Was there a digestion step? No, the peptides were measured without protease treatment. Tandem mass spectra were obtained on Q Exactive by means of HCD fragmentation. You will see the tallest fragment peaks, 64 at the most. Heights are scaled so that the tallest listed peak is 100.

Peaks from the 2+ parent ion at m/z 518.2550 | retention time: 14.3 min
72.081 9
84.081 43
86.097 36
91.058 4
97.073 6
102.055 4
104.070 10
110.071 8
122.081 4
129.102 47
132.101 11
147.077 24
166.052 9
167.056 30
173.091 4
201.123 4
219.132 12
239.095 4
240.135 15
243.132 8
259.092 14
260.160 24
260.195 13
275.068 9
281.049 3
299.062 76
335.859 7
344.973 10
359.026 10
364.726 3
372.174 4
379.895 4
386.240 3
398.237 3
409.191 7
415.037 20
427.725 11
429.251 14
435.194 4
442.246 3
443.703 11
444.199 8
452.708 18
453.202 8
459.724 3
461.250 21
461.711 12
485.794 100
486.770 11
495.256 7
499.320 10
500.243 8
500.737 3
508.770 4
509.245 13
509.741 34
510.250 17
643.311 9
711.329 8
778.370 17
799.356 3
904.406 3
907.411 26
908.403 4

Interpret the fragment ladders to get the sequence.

Precursor neutral mass is 1034.495 Da (m/z 518.2550, charge state 2+).

y-ion series, C-terminus onward, starting at 19.018 (water plus a proton):
y1 132.101: +113.083 = L/I
y2 219.132: +87.031 = S
y(n) 778.370: +559.238 = unidentified residues
y(n) 907.411: +129.041 = E
From the last y ion to the intact peptide (MH+): 128.09 = K

b ladder, read from the N-terminal end, beginning with a proton (1.007):
b(n) 643.311: +642.304 = unidentified residues
b(n) 904.406: +261.095 = a gap that fits F + N, or M(+15.99) + N (order open)
Last b ion to whole peptide (MH+, less water): 113.09 = L/I

Across the two ladders, b 643.311 to the complement of y 778.370: 385.17 = unidentified residues
Across the two ladders, b 643.311 to the complement of y 219.132: 174.07 = a mass that would fit S + S

Reading, N- to C-terminus: KE[gap 385.17][gap 174.07]SL (unresolved stretches are given as masses). Any L could be I.

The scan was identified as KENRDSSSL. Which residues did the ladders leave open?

385.17: NRD, 385.171 by calculation
174.07: SS, 174.064 by calculation
Its calculated mass is 1034.499 Da, and the precursor gives 1034.495.

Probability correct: 0.99
Fragment assignments: imm K-NH3 at 84.081, imm L/I at 86.097, imm E at 102.055, y1+ at 132.101, y2-H2O+ at 201.123, y2+ at 219.132, b2-H2O+ at 240.135, b7++ at 409.191, b8-H2O++ at 443.703, b8-NH3++ at 444.199, b8++ at 452.708, p-H2O++ at 509.245, p-NH3++ at 509.741, b5+ at 643.311, y7+ at 778.370, b7-H2O+ at 799.356, b8+ at 904.406, y8+ at 907.411